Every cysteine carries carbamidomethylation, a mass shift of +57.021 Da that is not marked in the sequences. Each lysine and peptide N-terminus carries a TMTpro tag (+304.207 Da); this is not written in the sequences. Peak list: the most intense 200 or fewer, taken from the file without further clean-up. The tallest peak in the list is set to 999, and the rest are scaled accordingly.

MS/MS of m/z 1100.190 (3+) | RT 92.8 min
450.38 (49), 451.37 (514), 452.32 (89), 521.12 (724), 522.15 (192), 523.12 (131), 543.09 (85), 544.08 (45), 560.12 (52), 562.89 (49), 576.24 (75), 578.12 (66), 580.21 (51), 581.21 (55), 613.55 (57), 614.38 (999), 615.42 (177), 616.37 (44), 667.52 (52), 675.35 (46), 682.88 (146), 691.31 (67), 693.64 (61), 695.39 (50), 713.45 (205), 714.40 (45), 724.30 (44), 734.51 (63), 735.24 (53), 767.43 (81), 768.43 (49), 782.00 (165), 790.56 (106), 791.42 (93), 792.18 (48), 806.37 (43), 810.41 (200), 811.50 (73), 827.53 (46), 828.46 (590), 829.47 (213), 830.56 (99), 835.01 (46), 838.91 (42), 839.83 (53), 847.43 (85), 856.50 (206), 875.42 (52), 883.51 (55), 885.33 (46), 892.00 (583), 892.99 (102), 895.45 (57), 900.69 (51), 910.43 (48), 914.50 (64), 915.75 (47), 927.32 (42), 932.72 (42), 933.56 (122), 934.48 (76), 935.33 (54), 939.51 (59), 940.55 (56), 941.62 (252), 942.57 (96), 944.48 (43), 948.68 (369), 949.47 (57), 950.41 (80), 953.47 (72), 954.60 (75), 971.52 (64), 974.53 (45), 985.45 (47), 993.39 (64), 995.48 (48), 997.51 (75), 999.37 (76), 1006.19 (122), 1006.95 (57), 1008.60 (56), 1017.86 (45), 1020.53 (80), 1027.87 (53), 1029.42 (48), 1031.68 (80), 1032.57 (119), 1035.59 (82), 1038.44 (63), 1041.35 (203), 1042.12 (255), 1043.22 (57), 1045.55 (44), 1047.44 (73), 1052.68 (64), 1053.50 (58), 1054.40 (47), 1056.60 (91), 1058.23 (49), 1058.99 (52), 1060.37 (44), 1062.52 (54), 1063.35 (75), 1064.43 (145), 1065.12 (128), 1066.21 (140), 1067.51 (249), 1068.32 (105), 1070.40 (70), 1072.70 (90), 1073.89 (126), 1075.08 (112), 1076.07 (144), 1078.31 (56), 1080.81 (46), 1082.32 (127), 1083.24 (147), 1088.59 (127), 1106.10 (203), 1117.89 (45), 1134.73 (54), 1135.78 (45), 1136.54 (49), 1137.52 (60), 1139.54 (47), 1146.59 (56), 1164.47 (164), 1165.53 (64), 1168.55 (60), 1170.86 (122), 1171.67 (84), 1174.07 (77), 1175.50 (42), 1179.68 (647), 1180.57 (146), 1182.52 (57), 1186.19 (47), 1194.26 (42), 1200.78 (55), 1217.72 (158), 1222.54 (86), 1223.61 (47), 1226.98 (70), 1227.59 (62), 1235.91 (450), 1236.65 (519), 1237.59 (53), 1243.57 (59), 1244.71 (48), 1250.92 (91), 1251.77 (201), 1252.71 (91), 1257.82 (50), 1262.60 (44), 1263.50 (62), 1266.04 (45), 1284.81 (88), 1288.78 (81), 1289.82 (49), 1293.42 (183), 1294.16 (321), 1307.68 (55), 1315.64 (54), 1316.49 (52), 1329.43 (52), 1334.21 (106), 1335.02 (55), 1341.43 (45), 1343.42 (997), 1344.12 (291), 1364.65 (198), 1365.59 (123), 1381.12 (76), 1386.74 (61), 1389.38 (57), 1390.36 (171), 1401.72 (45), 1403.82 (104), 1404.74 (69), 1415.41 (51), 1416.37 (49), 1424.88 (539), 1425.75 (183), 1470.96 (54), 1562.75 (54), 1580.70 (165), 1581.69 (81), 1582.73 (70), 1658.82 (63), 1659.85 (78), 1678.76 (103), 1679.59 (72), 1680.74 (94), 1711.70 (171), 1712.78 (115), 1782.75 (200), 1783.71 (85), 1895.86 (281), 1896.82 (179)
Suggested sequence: M[+15.9949]ENDPQEAESEMALDAEFLDVYK
Assignment confidence: 0.99
PTMs: oxidation on M1 | Elemental formula: C130[13C]14H222N28[15N]4O51S2 | Theoretical neutral mass: 3297.5554 Da | Share of listed intensity explained: 45% | Cleavages seen: 17 of 22 | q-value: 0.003 | From protein: Rab-like protein 6 (RABL6, Q3YEC7) | Position in protein: 116-138 | Taxon: Homo sapiens | Measured neutral mass: 3297.548 Da | Order taken from the database: M1-N3, P5-Q6, A8-E9, S10-E11
Ions assigned: [(451.37, "y(1)"), (614.38, "y(2)"), (713.45, "y(3)"), (828.46, "y(4)"), (941.62, "y(5)"), (1088.59, "y(6)"), (1217.72, "y(7)"), (1288.78, "y(8)"), (1403.82, "y(9)"), (695.39, "b(3)"), (810.41, "b(4)"), (1035.59, "b(6)"), (1164.47, "b(7)"), (1364.65, "b(9)"), (1580.70, "b(11)"), (1711.70, "b(12)"), (856.50, "b(12)++"), (1782.75, "b(13)"), (892.00, "b(13)++"), (1895.86, "b(14)"), (948.68, "b(14)++"), (1006.19, "b(15)++"), (1106.10, "b(17)++"), (1179.68, "b(18)++"), (1235.91, "b(19)++"), (1343.42, "b(21)++"), (1424.88, "b(22)++"), (1386.74, "y(9)-NH3"), (782.00, "b(11)-H2O++"), (847.43, "b(12)-H2O++"), (1284.81, "b(20)-H2O++"), (1334.21, "b(21)-H2O++"), (1032.57, "y(15)++ or b(16)-H2O++"), (615.42, "y(2) isotope"), (714.40, "y(3) isotope"), (829.47, "y(4) isotope"), (942.57, "y(5) isotope"), (1165.53, "b(7) isotope"), (1289.82, "y(8) isotope"), (1365.59, "b(9) isotope"), (1404.74, "y(9) isotope"), (1581.69, "b(11) isotope"), (1712.78, "b(12) isotope"), (1783.71, "b(13) isotope"), (1896.82, "b(14) isotope")]

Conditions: Derived from Homo sapiens. Retina punches were lysed in SDS/TEAB by bead beating and sonication, then S-Trap trypsin digested and TMTpro 16-plex labelled. The mixture was split into 20 online high-pH fractions, then run on low-pH 140-min RP LC on an Orbitrap Eclipse with SPS-MS3. Experimental condition: material: retina (macular punch inferior to fovea); mixed in multiplex: post-mortem interval 12 h and 18 h, 7 donors; fraction: high pH fraction 20% acetonitrile. Peptides were generated by digestion with trypsin. Fragmentation: CID; instrument: Orbitrap Eclipse. Expect fragment mass errors of up to 0.5 m/z.